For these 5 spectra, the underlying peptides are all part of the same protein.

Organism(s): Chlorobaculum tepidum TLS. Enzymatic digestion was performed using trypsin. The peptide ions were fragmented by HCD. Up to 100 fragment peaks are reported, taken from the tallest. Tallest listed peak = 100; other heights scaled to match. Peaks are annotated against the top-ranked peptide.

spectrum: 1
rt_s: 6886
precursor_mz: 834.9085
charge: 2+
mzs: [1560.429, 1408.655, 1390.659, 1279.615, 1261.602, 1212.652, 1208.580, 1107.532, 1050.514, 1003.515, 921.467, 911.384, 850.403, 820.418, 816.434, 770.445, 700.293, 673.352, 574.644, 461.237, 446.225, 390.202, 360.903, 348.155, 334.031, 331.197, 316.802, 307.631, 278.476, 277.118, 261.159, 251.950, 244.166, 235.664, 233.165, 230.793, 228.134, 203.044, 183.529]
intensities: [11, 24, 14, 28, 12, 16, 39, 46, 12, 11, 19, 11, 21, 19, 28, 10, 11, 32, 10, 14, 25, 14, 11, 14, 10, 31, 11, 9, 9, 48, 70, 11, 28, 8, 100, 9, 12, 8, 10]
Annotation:
244.166: y2
331.197: y3
446.225: y4
673.352: y6
820.418: y7
921.467: y8
1050.514: y9
1107.532: y10
1208.580: y11
1279.615: y12
1408.655: y13
261.159: b2
390.202: b3
461.237: b4
1261.602: y12-H2O
1390.659: y13-H2O
233.165: a2
228.134: int(NI)
277.118: int(FE)
348.155: int(FEA)
Potential peptides:
1) IFEATGETFNIDSPK	confident

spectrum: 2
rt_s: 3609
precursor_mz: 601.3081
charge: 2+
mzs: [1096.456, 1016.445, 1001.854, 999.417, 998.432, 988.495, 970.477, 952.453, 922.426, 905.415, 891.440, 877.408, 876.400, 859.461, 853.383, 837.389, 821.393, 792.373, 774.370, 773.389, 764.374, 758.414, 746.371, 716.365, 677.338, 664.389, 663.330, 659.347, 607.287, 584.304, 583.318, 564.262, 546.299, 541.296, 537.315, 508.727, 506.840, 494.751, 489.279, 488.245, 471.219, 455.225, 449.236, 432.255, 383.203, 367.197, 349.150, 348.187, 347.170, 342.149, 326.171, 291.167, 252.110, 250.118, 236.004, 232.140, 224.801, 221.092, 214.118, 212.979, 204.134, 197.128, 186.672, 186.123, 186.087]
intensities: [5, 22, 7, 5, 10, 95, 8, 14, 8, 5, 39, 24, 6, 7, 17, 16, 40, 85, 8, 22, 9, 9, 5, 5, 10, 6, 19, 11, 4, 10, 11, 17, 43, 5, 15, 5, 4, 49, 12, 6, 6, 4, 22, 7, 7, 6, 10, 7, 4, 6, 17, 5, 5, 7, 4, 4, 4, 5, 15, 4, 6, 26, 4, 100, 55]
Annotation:
204.134: y2
291.167: y3
348.187: y4
449.236: y5
564.262: y6
663.330: y7
792.373: y8
891.440: y9
988.495: y10
494.751: y10^2+
214.118: b2
970.477: y10-H2O
186.123: a2
197.128: int(VP)
326.171: int(PVE)
Potential peptides:
1) NVPVEVDTGSGK	confident

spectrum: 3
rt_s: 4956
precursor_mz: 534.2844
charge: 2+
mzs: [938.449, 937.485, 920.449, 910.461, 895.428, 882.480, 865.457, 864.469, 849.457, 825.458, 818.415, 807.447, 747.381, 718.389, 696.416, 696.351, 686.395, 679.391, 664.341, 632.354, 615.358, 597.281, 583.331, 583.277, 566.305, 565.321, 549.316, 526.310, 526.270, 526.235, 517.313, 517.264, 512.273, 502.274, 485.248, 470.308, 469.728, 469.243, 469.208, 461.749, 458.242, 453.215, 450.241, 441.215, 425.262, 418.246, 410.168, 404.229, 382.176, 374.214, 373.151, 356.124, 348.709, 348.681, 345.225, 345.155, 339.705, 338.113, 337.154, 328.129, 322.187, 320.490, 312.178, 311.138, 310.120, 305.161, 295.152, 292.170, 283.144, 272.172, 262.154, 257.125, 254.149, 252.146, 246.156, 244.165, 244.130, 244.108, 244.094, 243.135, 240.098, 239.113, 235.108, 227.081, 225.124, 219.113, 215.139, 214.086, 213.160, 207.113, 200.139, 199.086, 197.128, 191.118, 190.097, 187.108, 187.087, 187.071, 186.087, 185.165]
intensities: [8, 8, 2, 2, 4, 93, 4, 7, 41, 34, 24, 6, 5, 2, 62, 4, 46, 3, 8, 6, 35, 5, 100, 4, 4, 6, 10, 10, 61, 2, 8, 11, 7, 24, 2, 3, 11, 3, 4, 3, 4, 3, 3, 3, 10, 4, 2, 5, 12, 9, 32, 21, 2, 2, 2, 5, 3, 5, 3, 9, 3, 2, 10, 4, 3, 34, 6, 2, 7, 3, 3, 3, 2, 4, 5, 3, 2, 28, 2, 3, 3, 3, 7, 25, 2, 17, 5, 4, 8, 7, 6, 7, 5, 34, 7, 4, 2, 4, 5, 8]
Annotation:
246.156: y2
374.214: y3
502.274: y4
615.358: y5
686.395: y6
849.457: y7
219.113: b2
382.176: b3
453.215: b4
485.248: y4-NH3
191.118: a2
Potential peptides:
1) AFYALQQAR	confident
Likely co-fragmented peptide: WGEIGTLHR, charge 2, m/z 534.78; its peaks: b2 244.108, y2 312.178, b3 373.151, y3 425.262, y4 526.310, y5 583.331, y6 696.416, y7 825.458, y8 882.480

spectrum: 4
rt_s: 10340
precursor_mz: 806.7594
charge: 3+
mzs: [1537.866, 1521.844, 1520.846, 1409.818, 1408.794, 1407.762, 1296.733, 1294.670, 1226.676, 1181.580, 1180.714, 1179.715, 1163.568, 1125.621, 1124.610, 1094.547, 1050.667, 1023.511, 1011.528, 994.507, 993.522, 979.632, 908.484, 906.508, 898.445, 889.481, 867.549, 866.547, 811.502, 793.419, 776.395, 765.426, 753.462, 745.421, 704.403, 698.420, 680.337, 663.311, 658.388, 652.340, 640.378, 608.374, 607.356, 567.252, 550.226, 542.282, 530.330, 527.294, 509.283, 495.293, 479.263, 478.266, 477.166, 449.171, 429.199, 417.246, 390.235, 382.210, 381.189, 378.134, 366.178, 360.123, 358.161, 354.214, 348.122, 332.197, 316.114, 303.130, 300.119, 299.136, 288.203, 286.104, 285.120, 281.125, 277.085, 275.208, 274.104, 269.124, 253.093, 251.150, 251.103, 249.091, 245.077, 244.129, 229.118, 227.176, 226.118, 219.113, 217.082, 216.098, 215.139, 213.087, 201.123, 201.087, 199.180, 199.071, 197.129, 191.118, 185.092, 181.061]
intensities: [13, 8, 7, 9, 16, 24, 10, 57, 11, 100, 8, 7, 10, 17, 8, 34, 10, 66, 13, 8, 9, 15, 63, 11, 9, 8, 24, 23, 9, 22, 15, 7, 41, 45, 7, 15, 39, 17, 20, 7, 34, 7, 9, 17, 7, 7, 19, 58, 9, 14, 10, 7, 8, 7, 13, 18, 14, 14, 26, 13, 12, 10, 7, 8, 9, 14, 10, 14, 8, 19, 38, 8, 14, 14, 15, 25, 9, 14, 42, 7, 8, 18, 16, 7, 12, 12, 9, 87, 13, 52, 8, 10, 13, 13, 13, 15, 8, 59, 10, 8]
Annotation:
288.203: y2
417.246: y3
530.330: y4
658.388: y5
745.421: y6
908.484: y7
1023.511: y8
1094.547: y9
1181.580: y10
1294.670: y11
1520.846: y13
219.113: b2
332.197: b3
898.445: b9
1011.528: b10
1124.610: b11
640.378: y5-H2O
1163.568: y10-H2O
993.522: b10-H2O
994.507: b10-NH3
191.118: a2
185.092: int(PS)
199.180: int(LL-CO)
201.123: int(LS)
216.098: int(SQ)
227.176: int(LL)
251.103: int(YS)
269.124: int(NPG)
274.104: int(SAD)
281.125: int(PSN-H2O)
299.136: int(PSN)
382.210: int(PGNL)
495.293: int(PGNLL)
567.252: int(PSNPGN)
608.374: int(PGNLLL)
1521.844: y13 13C
Potential peptides:
1) AFIPSNPGNLLLSADYSQIELR	confident

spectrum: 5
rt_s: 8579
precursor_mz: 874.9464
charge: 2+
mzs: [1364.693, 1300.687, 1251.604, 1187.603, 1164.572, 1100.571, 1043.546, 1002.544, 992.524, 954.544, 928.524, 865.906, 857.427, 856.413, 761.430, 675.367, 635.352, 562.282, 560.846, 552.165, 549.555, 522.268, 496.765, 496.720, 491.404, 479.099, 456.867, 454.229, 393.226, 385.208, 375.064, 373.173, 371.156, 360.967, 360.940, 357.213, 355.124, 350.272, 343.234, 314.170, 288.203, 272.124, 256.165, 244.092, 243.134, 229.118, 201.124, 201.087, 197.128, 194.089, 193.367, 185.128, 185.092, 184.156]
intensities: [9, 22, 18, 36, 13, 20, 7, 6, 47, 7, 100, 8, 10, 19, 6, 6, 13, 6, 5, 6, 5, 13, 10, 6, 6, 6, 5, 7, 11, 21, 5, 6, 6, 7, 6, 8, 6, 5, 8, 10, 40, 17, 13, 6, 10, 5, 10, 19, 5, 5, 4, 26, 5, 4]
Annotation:
393.226: y3
522.268: y4
635.352: y5
992.524: y8
496.765: y8^2+
1164.572: y10
1251.604: y11
1364.693: y12
185.128: b2
256.165: b3
385.208: b4
928.524: y8-CH4SO
1043.546: y9-CH4SO
1100.571: y10-CH4SO
1187.603: y11-CH4SO
1300.687: y12-CH4SO
357.213: a4
272.124: int(AAE)
314.170: int(AEL)
373.173: int(LSGD)
Potential peptides:
1) IAAELSGDPM(+15.99)LIEAFR	confident

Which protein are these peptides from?
DNA polymerase I (polA, Q8KBW5).

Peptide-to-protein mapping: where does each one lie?
AFYALQQAR (49-57), IFEATGETFNIDSPK (590-604), AFIPSNPGNLLLSADYSQIELR (711-732), IAAELSGDPMLIEAFR (733-748), NVPVEVDTGSGK (933-944).

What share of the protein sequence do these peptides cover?
Coverage = 74/950 residues = 8%.